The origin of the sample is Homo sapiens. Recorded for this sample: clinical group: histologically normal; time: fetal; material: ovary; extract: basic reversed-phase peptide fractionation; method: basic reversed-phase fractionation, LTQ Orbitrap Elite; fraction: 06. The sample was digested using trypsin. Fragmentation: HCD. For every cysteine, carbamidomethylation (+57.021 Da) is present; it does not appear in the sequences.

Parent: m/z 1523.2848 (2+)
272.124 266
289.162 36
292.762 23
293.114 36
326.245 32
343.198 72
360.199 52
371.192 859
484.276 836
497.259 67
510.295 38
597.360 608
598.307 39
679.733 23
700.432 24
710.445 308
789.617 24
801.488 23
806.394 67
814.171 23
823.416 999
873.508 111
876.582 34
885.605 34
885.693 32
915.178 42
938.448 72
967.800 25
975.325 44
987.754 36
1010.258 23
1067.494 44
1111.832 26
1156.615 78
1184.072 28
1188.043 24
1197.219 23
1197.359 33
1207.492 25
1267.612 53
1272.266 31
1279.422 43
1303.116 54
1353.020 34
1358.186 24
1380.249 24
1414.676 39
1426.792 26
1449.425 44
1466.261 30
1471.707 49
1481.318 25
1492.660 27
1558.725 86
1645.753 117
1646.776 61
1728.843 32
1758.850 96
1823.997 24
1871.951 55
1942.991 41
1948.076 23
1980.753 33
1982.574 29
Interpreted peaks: 289.162 (y2), 360.199 (y3), 497.259 (y4), 598.307 (y5), 823.416 (y7), 938.448 (y8), 1067.494 (y9), 1267.612 (y11), 1414.676 (y12), 1471.707 (y13), 1558.725 (y14), 1645.753 (y15), 1758.850 (y16), 1871.951 (y17), 1942.991 (y18), 272.124 (b2), 371.192 (b3), 484.276 (b4), 597.360 (b5), 710.445 (b6), 873.508 (b7), 806.394 (y7-NH3), 1156.615 (b10-H2O), 343.198 (a3), 293.114 (internal-YE), 326.245 (internal-LVI)
Matches:
1. [Carbamyl]-DLVILLYETALLSSGFSLEDPQTHANR | 0.99
Monoisotopic mass: 3044.5455 Da
Share of listed intensity explained: 81%
Cleavages seen: 21 of 26
From protein: Heat shock protein HSP 90-alpha (HSP90AA1, P07900)
Location: 661-687